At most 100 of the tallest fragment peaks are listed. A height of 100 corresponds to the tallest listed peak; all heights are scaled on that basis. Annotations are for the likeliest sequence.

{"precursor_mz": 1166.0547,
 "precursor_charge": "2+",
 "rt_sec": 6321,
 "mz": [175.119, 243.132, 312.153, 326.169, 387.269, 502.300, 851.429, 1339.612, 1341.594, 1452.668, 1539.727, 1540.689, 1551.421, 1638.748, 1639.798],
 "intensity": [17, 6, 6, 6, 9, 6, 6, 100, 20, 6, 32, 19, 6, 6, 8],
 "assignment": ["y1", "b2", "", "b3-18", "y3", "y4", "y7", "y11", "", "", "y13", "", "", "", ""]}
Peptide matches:
1) ELTDSFVSIPDFEGYEDIVR 0.90
Modified residues: none
Calculated mass: 2330.0954 Da
Precursor error: -0.2 ppm
Matched intensity: 72%
Backbone bonds with an ion: 7 of 19
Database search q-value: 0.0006
Observed mass: 2330.095 Da

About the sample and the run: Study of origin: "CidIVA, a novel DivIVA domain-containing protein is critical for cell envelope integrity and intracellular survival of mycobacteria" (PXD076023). Experimental condition: organism: Mycobacterium smegmatis; material: cell lysate immunoprecipitate; treatment: anti-FLAG pull-down; time: 12 h growth. enzyme=trypsin. Spectra were acquired by HCD fragmentation; the instrument was orbitrap.